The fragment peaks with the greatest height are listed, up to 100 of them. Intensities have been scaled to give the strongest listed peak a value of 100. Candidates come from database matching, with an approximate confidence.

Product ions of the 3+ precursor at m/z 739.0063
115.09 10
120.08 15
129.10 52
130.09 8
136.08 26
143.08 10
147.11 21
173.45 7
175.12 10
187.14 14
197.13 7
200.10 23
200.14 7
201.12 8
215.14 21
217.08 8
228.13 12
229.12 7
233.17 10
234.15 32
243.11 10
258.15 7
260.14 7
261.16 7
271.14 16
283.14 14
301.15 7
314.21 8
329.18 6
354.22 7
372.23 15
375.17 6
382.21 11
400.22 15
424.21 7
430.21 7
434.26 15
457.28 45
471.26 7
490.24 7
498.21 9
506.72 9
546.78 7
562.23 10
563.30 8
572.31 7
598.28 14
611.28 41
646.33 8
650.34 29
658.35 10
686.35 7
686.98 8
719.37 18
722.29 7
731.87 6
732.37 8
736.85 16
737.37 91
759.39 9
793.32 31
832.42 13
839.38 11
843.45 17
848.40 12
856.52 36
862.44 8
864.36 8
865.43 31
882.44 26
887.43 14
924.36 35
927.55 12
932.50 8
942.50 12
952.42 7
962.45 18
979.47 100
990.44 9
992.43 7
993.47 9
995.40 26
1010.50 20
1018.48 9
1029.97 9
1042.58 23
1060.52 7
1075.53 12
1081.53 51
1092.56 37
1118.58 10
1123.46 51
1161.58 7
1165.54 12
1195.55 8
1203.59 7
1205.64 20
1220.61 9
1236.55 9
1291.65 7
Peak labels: y9+ = 979.47, y7+ = 737.37, y1-H2O+ = 129.10, b10+ = 1123.46, y10+ = 1092.56, b8+ = 924.36, y2+ = 234.15, y8+ = 865.43, b7+ = 793.32, y6+ = 650.34, b9+ = 995.40, int AQ = 200.10, y1+ = 147.11, y9-NH3+ = 962.45, y4+ = 434.26, int IN = 228.13, y10-NH3+ = 1075.53, y8-NH3+ = 848.40, int NQ = 243.11, b10++ = 562.23, y11+ = 1220.61, b11+ = 1236.55, b9++ = 498.21, y1-NH3+ = 130.09, y5+ = 563.30, y12++ = 646.33, int TD = 217.08, int SI = 201.12, b6+ = 722.29, int IN-CO = 200.14, y12+ = 1291.65, y8-H2O++ = 424.21, y9++ = 490.24, y11-NH3+ = 1203.59, y10++ = 546.78, b2+ = 260.14, b3+ = 375.17
Candidate sequences: {"MKDMTDAMAQINQSSESISK": "toss-up", "MKDMTDAMQAINQSSESISK": "long shot"}
The peaks leave doubt about the order of one residue pair.
Precursor neutral mass: 2213.997 Da

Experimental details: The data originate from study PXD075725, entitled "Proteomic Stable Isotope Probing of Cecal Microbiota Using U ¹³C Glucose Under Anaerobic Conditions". Conditions of this sample: organism: mouse cecal microbiota; treatment: 100% U-13C glucose labelling; medium: deoxygenated M9 medium with 0.3 g/L sodium thioglycolate; setting: anaerobic incubation. Cleavage enzyme: trypsin. Run on Orbitrap Fusion Lumos, fragmented with HCD.